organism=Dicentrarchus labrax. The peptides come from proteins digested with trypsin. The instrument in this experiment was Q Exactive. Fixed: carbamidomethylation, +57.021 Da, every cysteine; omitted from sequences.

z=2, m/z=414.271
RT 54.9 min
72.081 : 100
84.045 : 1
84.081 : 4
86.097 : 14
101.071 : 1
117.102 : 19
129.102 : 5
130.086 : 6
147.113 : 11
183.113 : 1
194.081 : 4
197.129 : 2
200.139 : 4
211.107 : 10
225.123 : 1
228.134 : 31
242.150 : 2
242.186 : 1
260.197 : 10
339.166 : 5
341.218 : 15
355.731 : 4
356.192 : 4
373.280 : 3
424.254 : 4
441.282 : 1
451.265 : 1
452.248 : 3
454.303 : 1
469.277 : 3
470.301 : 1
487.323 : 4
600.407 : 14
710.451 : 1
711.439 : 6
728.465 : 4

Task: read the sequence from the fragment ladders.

For the precursor at m/z 414.271 in charge state 2+, the neutral mass is 826.527 Da.

Reading from the C-terminal end, the y series starts at water plus a proton (19.018):
y1 147.113: +128.095 = K
y2 260.197: +113.084 = L/I
y3 373.280: +113.083 = L/I
y4 487.323: +114.043 = N
y5 600.407: +113.084 = L/I
y6 728.465: +128.058 = Q
Between the last y ion and the whole peptide (MH+): 99.07 = V

b series, reading in from the N-terminus, initial value a proton (1.007):
b2 228.134: +227.127 = possibly A + R, or L/I + N, or Q + V
b3 341.218: +113.084 = L/I

For the matched peptide, VQLNIIK, the calculated mass is 826.528 Da. The steps do not tell L from I, so the letters chosen there are not shown by the ladders.

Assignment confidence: very strong, 99%
Fragment assignments: y1 (147.113), y2 (260.197), y3 (373.280), y4 (487.323), y5 (600.407), y6 (728.465), b2 (228.134), b3 (341.218), y1-H2O (129.102), y1-NH3 (130.086), y2-H2O (242.186), y4-NH3 (470.301), y6-NH3 (711.439), b2-NH3 (211.107), a2 (200.139), internal QL (242.150), internal QLN (356.192), internal LNII (454.303), internal QLNI (469.277), imm(V) (72.081), imm(Q-NH3) (84.045), imm(K-NH3) (84.081), imm(L/I) (86.097), imm(Q) (101.071)